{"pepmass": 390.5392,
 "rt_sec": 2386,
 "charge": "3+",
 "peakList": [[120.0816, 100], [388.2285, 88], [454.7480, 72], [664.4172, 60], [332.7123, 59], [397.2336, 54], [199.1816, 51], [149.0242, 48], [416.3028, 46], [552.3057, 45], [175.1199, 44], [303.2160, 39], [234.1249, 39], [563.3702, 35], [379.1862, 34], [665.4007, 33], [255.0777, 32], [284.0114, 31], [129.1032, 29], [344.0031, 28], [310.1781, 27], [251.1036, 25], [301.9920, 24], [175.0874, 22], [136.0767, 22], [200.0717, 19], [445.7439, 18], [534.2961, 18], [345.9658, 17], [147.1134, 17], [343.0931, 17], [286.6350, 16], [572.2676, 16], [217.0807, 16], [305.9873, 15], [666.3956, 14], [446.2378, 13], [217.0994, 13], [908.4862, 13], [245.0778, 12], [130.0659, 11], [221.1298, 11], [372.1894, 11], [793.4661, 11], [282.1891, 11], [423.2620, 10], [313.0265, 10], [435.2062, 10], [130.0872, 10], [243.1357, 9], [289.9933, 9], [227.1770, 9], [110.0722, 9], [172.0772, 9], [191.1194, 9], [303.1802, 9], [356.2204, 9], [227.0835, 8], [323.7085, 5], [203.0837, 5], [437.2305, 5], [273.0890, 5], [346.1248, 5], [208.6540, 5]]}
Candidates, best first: {"NFN(+0.98)ETFLKR": "almost certain, 99%"}
Mods: deamidation on N3
Monoisotopic mass: 1168.5877 Da
Bond coverage: 7 of 8
Source protein: N-alpha-acetyltransferase 15, NatA auxiliary subunit (NAA15, Q9BXJ9)
Ions assigned:
  175.1199 y1
  303.2160 y2
  416.3028 y3
  208.6540 y3^2
  563.3702 y4
  282.1891 y4^2
  664.4172 y5
  332.7123 y5^2
  793.4661 y6
  397.2336 y6^2
  908.4862 y7
  454.7480 y7^2
  323.7085 y5-H2O^2
  388.2285 y6-H2O^2
  445.7439 y7-H2O^2
  446.2378 y7-NH3^2
  234.1249 a2
  245.0778 int(N(+0.98)E)
  346.1248 int(N(+0.98)ET)
  120.0816 Imm-F

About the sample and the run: Source organism: Homo sapiens. Digestion: trypsin. Peptide fragmentation: HCD.